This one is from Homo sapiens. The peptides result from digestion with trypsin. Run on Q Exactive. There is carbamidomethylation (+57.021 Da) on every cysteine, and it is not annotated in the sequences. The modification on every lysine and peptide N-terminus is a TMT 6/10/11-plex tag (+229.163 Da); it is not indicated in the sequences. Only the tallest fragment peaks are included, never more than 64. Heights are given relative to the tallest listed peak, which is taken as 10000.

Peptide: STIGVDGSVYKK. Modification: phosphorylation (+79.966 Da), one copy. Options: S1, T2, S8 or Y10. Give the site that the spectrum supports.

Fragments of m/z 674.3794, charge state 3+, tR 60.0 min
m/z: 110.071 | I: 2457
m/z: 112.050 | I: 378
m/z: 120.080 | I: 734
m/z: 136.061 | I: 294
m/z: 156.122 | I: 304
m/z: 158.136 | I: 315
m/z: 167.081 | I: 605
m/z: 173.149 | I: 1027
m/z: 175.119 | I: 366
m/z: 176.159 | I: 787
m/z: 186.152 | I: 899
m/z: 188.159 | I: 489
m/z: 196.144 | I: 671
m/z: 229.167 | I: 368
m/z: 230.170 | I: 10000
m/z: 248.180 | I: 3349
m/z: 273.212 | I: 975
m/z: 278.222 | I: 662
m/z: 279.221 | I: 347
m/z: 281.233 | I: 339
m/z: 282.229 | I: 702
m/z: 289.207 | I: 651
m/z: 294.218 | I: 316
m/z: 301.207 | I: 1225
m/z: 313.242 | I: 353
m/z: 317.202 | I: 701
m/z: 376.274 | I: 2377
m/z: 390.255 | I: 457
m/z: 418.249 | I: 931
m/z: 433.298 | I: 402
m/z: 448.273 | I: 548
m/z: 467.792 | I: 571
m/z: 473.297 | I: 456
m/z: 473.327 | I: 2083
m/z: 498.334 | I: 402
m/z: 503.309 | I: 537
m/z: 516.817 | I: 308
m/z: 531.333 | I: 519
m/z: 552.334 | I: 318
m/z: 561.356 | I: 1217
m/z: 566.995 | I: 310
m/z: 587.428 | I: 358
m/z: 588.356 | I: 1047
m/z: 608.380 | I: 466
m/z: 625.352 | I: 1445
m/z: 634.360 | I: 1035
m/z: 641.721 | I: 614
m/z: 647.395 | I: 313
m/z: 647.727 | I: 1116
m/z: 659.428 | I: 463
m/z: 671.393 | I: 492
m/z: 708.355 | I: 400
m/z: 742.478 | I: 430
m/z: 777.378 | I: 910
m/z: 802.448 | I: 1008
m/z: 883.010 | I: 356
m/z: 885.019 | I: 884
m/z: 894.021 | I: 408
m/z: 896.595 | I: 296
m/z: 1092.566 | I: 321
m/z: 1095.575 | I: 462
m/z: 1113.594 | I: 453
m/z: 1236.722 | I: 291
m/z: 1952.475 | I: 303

Localized to S8: STIGVDGS[Phospho]VYKK. When tested against y4++ at 498.334 and y3 at 896.595, the placement at S8 holds and the placement at Y10 does not. On the basis of b2 at 418.249, b4 at 588.356 and b6 at 802.448, the site that fits is S8, not T2. Putting the modification on S8 matches b2 at 418.249, b4 at 588.356 and b6 at 802.448; putting it on S1 does not.

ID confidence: confident
Interpreted peaks:
230.170: intact tag
289.207: a1
317.202: b1
376.274: y1
390.255: a2
418.249: b2
498.334: y4++
531.333: b3
561.356: y6-H3PO4++
588.356: b4
641.721: prec-H3PO4+++
802.448: b6
896.595: y3
1236.722: y7-H3PO4